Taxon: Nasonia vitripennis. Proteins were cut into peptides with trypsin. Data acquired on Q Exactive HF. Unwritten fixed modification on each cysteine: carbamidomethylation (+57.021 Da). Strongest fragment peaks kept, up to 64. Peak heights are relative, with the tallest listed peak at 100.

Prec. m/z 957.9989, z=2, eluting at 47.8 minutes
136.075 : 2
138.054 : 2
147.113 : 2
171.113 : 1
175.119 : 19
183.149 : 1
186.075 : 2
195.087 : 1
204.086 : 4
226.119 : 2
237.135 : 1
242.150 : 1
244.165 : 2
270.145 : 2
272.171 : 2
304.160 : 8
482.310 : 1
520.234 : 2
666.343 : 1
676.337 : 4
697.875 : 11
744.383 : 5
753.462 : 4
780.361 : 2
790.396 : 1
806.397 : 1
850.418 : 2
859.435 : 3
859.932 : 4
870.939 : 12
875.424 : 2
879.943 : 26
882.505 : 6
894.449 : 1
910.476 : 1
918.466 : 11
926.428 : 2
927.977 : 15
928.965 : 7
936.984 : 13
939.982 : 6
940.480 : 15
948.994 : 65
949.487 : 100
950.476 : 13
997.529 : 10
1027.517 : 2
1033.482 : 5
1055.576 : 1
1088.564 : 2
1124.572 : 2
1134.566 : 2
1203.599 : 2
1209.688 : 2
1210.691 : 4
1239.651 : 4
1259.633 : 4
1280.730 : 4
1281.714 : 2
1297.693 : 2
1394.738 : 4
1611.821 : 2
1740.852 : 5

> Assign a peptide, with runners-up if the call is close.
RIQLLEEDLERSEER 0.99

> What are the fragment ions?
  175.12 y1
  242.15 int(IQ)
  304.16 y2
  520.23 y4
  676.34 y5
  753.46 b6
  870.94 b14++
  879.94 y14++
  882.51 b7
  918.47 y7
  948.99 p-H2O++
  949.49 p-NH3++
  997.53 b8
  1033.48 y8
  1239.65 b10
  1611.82 b13
  1740.85 b14